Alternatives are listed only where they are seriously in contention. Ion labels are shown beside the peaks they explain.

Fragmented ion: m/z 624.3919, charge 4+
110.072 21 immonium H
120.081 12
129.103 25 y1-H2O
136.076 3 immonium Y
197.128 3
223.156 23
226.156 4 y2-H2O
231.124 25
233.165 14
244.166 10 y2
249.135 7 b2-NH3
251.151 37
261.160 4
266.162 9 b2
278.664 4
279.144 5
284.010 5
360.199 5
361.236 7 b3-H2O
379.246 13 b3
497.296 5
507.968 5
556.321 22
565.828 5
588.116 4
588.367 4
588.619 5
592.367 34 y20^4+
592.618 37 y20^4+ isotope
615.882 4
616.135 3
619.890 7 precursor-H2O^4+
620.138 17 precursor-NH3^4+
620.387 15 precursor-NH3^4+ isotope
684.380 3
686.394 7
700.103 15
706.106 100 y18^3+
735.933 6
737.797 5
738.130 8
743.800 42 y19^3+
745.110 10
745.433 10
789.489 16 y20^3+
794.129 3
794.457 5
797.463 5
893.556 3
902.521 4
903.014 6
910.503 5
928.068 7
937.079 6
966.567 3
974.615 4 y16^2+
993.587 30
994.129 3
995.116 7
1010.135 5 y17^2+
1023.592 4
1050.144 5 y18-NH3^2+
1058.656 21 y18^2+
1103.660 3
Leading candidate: KHLPASYLYRVVLLRLKLSPK - 0.90
Calculated monoisotopic mass: 2493.5312 Da; Error: +2.9 ppm; Explained intensity: 53%; Protein: Raftlin-2 (RFTN2, Q52LD8); Location: 90-110; Measured neutral mass: 2493.538 Da; Residues the ladder does not order: S6-S19, P20-K21

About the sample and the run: The specimen is from Homo sapiens. Protein cleavage by trypsin. The fragmentation method was HCD.